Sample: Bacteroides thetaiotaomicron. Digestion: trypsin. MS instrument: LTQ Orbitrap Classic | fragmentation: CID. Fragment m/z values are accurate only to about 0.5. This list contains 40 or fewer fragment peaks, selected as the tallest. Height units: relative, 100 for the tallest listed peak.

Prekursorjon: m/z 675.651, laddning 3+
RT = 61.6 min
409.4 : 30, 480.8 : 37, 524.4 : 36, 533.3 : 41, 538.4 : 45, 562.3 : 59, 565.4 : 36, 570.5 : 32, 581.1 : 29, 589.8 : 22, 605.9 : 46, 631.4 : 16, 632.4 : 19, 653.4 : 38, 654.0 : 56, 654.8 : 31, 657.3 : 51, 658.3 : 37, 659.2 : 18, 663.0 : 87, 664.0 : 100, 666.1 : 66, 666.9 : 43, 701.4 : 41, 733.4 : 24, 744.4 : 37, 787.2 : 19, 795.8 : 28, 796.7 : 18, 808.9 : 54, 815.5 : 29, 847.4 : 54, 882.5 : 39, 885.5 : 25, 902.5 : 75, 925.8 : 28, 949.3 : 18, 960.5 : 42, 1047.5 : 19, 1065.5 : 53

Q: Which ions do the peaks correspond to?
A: y3 409.4 | y4 538.4 | y5 701.4 | y6 815.5 | y7 902.5 | y8 1065.5 | y8^2+ 533.3 | y9^2+ 589.8 | b7 847.4 | b8 960.5 | b8^2+ 480.8 | b9^2+ 562.3 | b10^2+ 605.9 | b11^2+ 663.0 | b12^2+ 744.4 | b13^2+ 808.9 | b14^2+ 882.5 | b15^2+ 925.8 | y7-17 885.5 | y8-18 1047.5 | y9-18^2+ 581.1

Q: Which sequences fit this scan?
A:
- NNKEFDVLYSNYEFSR (0.99)

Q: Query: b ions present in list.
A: b7, b8, b9, b10, b11, b12, b13, b14 and b15.

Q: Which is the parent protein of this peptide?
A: Type VI secretion system needle protein Hcp (GAO51_12115, A0A6I0N8T8), residues 10 to 25; it is shared, with other genes numbering 1.

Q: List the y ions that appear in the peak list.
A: y3, y4, y5, y6, y7, y8 and y9.

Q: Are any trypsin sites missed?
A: No cut occurred after K3, so the count is 1.